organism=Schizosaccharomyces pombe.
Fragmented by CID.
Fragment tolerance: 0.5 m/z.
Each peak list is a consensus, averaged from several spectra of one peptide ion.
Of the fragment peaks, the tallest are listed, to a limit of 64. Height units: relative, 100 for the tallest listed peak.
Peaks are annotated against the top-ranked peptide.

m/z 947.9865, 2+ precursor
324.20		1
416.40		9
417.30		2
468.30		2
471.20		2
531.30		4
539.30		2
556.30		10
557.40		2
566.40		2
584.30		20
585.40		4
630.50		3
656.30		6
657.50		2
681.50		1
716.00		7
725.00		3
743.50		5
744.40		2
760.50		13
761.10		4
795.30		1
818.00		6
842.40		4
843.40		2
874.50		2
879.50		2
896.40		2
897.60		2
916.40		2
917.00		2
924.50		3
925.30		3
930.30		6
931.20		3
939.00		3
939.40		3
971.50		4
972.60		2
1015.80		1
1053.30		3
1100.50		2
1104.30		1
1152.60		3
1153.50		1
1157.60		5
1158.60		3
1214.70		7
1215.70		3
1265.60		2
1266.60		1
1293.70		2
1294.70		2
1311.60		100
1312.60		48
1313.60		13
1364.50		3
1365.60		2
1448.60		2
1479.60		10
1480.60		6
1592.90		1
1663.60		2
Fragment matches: 416.40 y4 | 531.30 y5 +D | 630.50 y6 +V | 743.50 y7 +L | 842.40 y8 +V | 971.50 y9 +E | 1100.50 y10 +E | 1157.60 y11 +G | 1214.70 y12 +G | 1311.60 y13 +P | 656.30 y13++ | 1448.60 y14 +H | 725.00 y14++ | 760.50 y15++ +A | 818.00 y16++ +D | 584.30 b5 | 924.50 b9 | 1053.30 b10 +E | 1152.60 b11 +V | 1265.60 b12 +L | 1364.50 b13 +V | 1479.60 b14 +D | 1293.70 y13-H2O | 566.40 b5-H2O | 556.30 a5 | 896.40 a9 | 939.00 precursor-H2O++ | 417.30 y4 isotope | 585.40 b5 isotope | 744.40 y7 isotope | 843.40 y8 isotope | 972.60 y9 isotope | 1153.50 b11 isotope | 1158.60 y11 isotope | 1215.70 y12 isotope | 1266.60 b12 isotope | 1312.60 y13 isotope | 1365.60 b13 isotope | 1480.60 b14 isotope
Likeliest peptide: FLDAHPGGEEVLVDLAGR (almost certain, 99%)
Molecular formula: C84H131N23O27; Explained intensity: 81%; Bond coverage: 13 of 17; From protein: Probable cytochrome b5 2 (oca8, Q9USM6); Location: 34-51; Residues whose order the peaks leave open: F1-L2, L15-R18